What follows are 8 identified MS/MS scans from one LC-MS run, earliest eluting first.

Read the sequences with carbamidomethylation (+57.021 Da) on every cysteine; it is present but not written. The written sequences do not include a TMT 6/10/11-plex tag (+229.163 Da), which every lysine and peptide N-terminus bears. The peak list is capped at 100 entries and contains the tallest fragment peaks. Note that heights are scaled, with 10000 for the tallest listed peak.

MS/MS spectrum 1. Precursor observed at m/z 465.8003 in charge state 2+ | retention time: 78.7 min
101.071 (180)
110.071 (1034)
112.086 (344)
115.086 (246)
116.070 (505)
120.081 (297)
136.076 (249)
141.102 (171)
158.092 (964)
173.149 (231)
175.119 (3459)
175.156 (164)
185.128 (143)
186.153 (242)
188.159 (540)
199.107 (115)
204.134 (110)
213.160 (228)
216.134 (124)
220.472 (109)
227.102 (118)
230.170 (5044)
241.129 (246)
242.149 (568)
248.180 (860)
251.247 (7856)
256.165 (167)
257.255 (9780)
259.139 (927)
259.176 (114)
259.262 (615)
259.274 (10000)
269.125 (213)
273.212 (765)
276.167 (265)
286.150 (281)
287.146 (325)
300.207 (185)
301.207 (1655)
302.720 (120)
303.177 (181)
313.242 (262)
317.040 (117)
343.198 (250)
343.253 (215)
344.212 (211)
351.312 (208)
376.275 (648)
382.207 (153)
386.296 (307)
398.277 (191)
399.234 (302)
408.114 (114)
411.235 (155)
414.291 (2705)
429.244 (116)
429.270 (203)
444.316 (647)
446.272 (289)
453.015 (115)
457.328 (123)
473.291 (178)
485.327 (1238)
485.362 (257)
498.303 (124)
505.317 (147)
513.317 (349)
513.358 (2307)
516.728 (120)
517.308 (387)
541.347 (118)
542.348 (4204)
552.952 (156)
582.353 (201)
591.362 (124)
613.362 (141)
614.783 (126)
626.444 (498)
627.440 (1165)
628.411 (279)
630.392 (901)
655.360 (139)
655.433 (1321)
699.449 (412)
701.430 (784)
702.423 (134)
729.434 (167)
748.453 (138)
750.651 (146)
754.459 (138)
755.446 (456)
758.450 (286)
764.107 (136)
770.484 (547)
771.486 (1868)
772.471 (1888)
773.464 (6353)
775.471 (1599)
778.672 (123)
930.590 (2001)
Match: ALAGLTR (85%)
Assigned peaks: Imm-R-NH3 (112.09) | y1-NH3 (158.09) | y1 (175.12) | cleaved tag (230.17) | internal LAG (242.15) | y2-NH3 (259.14) | a1 (273.21) | y2 (276.17) | b1 (301.21) | internal AGLT (343.20) | a2 (386.30) | b2 (414.29) | y4-NH3 (429.24) | y4 (446.27) | a3 (457.33) | b3 (485.33) | y5 (517.31) | b4 (542.35) | y6-NH3 (613.36) | a5 (627.44) | y6 (630.39) | b5 (655.43) | prec (930.59)

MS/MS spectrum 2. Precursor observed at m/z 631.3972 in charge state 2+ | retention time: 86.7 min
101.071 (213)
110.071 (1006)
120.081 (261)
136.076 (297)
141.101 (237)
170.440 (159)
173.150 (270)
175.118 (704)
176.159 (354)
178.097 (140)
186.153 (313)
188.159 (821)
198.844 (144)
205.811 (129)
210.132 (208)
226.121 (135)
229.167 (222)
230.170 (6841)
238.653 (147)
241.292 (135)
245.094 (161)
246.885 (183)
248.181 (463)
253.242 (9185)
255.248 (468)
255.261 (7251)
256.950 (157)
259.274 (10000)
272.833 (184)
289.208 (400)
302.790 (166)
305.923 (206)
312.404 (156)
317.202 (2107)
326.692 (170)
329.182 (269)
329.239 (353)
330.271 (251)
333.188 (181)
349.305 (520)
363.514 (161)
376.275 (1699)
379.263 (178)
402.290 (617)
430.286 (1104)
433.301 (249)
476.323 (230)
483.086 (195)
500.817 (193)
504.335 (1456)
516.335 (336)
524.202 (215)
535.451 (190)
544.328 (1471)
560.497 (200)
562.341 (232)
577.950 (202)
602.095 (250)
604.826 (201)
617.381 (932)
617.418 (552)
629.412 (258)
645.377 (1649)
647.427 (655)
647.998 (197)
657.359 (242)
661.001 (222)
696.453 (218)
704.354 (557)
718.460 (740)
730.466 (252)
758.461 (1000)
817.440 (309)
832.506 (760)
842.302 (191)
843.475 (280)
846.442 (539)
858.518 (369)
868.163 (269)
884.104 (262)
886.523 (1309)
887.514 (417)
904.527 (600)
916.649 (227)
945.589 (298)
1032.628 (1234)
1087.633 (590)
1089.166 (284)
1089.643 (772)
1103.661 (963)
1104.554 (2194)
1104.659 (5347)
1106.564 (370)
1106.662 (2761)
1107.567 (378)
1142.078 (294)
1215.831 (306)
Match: SLNTLQK (98%)
Assigned peaks: Imm-Q (101.07) | cleaved tag (230.17) | a1 (289.21) | b1 (317.20) | y1 (376.28) | a2 (402.29) | b2 (430.29) | y2 (504.34) | a3 (516.34) | b3 (544.33) | a4 (617.38) | y3 (617.42) | b4 (645.38) | y4 (718.46) | a5 (730.47) | b5 (758.46) | y5 (832.51) | a6 (858.52) | b6 (886.52) | y6 (945.59)

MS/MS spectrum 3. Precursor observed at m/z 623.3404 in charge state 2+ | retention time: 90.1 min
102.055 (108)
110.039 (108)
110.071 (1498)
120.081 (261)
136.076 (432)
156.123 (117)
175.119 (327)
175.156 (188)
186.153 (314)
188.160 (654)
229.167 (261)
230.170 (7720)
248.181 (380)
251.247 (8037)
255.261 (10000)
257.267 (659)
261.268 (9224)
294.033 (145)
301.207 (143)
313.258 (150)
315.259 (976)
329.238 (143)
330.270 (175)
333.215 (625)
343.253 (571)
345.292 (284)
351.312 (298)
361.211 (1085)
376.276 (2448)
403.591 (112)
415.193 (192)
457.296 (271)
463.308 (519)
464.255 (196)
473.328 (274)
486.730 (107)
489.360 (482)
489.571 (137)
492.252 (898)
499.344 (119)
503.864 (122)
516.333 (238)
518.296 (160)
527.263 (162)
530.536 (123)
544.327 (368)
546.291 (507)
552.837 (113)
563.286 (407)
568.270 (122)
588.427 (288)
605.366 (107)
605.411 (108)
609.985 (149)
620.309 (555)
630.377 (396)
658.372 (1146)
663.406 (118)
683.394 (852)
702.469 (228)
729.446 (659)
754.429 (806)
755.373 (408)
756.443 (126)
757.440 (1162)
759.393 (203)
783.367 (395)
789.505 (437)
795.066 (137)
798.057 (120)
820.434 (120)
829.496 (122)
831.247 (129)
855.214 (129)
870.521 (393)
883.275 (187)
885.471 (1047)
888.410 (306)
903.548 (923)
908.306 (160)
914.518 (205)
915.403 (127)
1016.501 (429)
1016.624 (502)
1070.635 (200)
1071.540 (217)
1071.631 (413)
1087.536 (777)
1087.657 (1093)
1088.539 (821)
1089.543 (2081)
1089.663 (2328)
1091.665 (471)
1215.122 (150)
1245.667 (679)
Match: MMAGYSK (90%)
Assigned peaks: Imm-Y (136.08) | cleaved tag (230.17) | a1 (333.22) | b1 (361.21) | y1 (376.28) | y2 (463.31) | a2 (464.26) | b2 (492.25) | b3 (563.29) | b4 (620.31) | y4 (683.39) | y5 (754.43) | a5 (755.37) | b5 (783.37) | y6 (885.47) | prec (1245.67)
Probable co-eluting peptide: LNSNVIK, 2+, precursor 623.40. Ions: b2 (457.30) | y2 (489.36) | b3 (544.33) | y3 (588.43) | b4 (658.37) | y4 (702.47) | b5 (757.44) | y5 (789.51) | b6 (870.52) | y6 (903.55)

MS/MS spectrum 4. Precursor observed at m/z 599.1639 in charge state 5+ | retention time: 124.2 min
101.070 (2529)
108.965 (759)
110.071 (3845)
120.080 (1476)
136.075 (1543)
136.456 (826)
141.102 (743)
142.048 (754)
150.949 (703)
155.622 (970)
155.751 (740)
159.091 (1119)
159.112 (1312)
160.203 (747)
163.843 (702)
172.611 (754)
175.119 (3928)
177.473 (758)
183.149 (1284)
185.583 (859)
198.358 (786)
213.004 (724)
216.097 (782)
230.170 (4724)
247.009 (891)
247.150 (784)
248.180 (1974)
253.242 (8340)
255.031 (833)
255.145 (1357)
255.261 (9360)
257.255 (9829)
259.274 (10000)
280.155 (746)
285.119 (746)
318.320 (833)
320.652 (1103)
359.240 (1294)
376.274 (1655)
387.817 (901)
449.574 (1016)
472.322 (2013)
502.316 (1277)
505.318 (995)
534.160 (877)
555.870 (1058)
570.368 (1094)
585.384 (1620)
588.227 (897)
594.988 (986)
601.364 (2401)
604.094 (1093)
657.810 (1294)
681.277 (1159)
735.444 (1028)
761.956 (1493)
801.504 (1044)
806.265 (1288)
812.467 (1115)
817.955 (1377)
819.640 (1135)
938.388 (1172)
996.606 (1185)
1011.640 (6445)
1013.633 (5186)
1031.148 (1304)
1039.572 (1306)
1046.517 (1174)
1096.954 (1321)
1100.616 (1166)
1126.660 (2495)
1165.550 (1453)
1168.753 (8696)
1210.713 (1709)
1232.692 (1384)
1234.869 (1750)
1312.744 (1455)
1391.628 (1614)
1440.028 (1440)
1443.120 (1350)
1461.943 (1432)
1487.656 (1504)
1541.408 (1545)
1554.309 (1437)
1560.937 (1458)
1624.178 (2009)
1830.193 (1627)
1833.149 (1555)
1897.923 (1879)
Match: RKPGLEPASQSVDPIKELIAR (90%)
Assigned peaks: Imm-Q (101.07) | y1 (175.12) | cleaved tag (230.17) | y3 (359.24) | y4 (472.32) | b6^2 (570.37) | y5 (601.36) | y11^2 (735.44) | b10^2 (761.96) | y17-NH3^2 (1039.57) | y8 (1168.75)

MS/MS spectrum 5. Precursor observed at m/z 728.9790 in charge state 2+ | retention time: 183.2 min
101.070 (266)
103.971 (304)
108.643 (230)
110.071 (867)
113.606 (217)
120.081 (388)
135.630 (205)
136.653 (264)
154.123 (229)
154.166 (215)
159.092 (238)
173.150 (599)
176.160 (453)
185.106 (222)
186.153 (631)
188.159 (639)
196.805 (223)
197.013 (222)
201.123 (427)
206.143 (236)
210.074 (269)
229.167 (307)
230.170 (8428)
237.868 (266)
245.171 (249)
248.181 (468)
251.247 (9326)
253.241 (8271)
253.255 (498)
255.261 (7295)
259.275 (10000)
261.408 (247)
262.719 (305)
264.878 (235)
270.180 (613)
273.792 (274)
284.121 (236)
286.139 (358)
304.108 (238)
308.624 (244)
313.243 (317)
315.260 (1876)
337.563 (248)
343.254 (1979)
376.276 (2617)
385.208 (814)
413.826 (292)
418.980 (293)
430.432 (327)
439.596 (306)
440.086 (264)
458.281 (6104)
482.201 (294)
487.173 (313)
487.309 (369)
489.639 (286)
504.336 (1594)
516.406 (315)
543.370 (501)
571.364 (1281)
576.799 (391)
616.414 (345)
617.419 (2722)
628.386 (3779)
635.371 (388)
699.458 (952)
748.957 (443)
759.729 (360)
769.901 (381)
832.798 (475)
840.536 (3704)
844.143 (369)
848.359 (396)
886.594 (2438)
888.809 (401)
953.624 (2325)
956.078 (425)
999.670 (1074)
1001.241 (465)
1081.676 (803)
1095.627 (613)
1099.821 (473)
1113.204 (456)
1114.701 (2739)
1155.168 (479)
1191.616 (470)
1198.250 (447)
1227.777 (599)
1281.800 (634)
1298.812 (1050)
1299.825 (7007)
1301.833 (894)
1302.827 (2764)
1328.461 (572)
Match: IDIGVLLQK (99%)
Assigned peaks: Imm-Q (101.07) | cleaved tag (230.17) | internal IGV (270.18) | internal DIG (286.14) | a1 (315.26) | b1 (343.25) | y1 (376.28) | internal DIGV (385.21) | b2 (458.28) | y2-NH3 (487.31) | y2 (504.34) | a3 (543.37) | b3 (571.36) | y3 (617.42) | b4 (628.39) | b6 (840.54) | y6 (886.59) | b7 (953.62) | y7 (999.67) | b8 (1081.68) | y8 (1114.70)

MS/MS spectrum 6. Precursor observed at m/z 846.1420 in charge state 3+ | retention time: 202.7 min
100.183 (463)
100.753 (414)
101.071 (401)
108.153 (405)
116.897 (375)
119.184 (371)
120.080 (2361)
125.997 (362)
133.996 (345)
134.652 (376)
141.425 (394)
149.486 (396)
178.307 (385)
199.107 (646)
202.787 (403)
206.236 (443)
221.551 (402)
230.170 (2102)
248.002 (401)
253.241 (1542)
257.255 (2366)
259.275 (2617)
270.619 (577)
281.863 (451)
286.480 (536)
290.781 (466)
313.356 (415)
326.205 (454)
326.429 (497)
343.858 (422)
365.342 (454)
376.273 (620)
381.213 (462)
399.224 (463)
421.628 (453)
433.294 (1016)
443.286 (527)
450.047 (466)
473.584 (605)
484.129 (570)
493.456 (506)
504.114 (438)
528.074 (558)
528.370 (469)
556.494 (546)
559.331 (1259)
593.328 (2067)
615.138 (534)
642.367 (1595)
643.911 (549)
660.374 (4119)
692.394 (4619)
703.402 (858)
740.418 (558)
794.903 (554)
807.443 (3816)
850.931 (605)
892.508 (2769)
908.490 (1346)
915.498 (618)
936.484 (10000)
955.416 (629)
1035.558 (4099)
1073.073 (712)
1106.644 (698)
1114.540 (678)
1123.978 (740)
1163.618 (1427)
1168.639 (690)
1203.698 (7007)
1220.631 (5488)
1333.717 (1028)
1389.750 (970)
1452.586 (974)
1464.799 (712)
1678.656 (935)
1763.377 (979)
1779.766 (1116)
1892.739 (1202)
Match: LSETFEVQGIPTLSIVCGK (99%)
Assigned peaks: Imm-Q (101.07) | Imm-F (120.08) | internal PT (199.11) | cleaved tag (230.17) | y1 (376.27) | internal PTLS (399.22) | y2 (433.29) | b3 (559.33) | y3 (593.33) | b4-H2O (642.37) | b4 (660.37) | y4 (692.39) | b5 (807.44) | y6 (892.51) | a6 (908.49) | b6 (936.48) | b7 (1035.56) | y8 (1106.64) | b8 (1163.62) | y9 (1203.70) | b9 (1220.63) | b10 (1333.72)

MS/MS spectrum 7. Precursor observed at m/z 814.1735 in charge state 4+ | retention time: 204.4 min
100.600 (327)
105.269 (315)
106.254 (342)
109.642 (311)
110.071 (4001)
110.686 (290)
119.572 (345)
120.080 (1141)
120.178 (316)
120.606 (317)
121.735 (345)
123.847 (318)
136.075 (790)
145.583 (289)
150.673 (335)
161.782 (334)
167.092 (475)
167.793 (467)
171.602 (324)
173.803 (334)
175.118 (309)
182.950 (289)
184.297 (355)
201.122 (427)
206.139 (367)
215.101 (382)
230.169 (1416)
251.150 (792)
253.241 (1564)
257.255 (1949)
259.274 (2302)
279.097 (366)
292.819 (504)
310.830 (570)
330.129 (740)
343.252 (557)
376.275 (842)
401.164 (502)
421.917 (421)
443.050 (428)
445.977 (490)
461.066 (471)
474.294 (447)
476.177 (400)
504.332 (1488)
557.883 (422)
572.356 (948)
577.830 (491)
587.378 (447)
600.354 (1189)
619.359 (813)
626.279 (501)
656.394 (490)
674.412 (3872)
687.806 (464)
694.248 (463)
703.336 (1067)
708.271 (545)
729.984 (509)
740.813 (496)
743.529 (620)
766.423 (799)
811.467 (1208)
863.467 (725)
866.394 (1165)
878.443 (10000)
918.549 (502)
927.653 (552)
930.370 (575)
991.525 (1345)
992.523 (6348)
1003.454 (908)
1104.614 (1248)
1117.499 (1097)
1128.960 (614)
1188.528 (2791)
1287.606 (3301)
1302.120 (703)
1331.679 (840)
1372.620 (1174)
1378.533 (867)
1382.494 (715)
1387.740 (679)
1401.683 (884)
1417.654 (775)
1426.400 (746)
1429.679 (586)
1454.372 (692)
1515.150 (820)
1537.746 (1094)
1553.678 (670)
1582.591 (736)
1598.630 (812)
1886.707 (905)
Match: EQLYDILVDVDALHIVANHYSSPGEAR (90%)
Assigned peaks: Imm-H (110.07) | Imm-Y (136.08) | y1 (175.12) | cleaved tag (230.17) | internal DVD (330.13) | internal DVDA (401.16) | a3 (572.36) | b3 (600.35) | y7 (703.34) | y8 (866.39) | b5 (878.44) | b6 (991.53) | y9 (1003.45) | b7 (1104.61) | y10 (1117.50) | y11 (1188.53) | y12 (1287.61) | y14 (1537.75)
Probable co-eluting peptide: IMLSHLVDYFPEFDGAK, 3+, precursor 814.10. Ions: y1 (376.28) | b2 (474.29) | y3 (504.33) | b3 (587.38) | y4 (619.36) | b4 (674.41) | y5 (766.42) | b5 (811.47) | y7 (992.52)

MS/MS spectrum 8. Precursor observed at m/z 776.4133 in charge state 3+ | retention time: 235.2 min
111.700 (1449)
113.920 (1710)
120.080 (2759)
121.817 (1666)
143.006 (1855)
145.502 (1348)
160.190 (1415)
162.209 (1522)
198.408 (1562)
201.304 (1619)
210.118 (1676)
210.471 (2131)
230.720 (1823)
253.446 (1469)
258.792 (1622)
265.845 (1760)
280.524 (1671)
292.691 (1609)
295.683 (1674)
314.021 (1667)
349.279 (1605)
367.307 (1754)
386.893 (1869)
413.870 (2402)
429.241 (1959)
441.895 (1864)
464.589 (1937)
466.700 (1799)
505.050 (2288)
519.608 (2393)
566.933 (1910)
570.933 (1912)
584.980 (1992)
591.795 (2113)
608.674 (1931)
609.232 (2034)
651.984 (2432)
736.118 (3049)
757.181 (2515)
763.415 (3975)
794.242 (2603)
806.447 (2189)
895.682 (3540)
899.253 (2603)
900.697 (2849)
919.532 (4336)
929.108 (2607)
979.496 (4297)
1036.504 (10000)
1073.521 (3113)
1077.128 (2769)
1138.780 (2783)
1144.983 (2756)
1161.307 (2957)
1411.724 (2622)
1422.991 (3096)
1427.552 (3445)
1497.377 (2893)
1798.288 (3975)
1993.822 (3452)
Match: TLDGFTDGLQMLQYINLR (90%)
Assigned peaks: Imm-F (120.08) | b5 (763.42) | y6 (806.45) | y7 (919.53) | b7 (979.50) | b8 (1036.50)

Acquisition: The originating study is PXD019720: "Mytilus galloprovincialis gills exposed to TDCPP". Organism(s): Mytilus galloprovincialis. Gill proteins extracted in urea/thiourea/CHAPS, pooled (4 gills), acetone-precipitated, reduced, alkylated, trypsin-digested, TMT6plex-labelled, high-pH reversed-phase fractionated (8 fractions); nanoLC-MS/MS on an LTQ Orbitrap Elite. Experimental condition: run type: fraction series; material: gills; mixed conditions: control, solvent control (acetone) and TDCPP 10 µg/L at 7 and 28 days; extract: high pH reversed-phase peptide fraction; fraction: fraction 7. The enzyme used for digestion was trypsin. The spectra were recorded on LTQ Orbitrap Elite.